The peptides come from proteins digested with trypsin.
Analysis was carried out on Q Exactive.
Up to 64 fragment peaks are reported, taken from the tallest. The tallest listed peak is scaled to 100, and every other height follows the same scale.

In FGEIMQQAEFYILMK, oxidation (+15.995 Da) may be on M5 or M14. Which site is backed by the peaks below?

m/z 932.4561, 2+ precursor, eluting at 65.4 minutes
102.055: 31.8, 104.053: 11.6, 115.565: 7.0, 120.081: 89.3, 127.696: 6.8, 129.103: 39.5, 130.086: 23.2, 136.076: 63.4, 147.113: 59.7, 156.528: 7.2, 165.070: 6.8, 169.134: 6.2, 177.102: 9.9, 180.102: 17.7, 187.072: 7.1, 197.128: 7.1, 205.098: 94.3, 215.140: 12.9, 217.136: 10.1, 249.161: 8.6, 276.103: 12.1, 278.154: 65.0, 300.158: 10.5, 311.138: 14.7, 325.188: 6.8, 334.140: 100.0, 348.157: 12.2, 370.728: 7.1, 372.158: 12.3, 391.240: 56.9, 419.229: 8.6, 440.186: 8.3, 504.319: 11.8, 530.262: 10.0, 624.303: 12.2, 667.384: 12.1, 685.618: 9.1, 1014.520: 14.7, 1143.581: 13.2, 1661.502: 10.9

The answer is M5, corresponding to FGEIM(+15.99)QQAEFYILMK. The signal assigned to y2 at 278.154, y3 at 391.240 and y8 at 1014.520 is compatible with M5 and not with M14.

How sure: high
Labelled peaks: 102.055 -> imm. E, 104.053 -> imm. M, 120.081 -> imm. F, 129.103 -> y1-H2O, 130.086 -> y1-NH3, 136.076 -> imm. Y, 147.113 -> y1, 177.102 -> a2, 187.072 -> int GE, 205.098 -> b2, 276.103 -> int M(+15.99)Q, 278.154 -> y2, 300.158 -> int GEI, 311.138 -> int FY, 334.140 -> b3, 348.157 -> int AEF, 391.240 -> y3, 504.319 -> y4, 530.262 -> b5-CH4SO, 667.384 -> y5, 1014.520 -> y8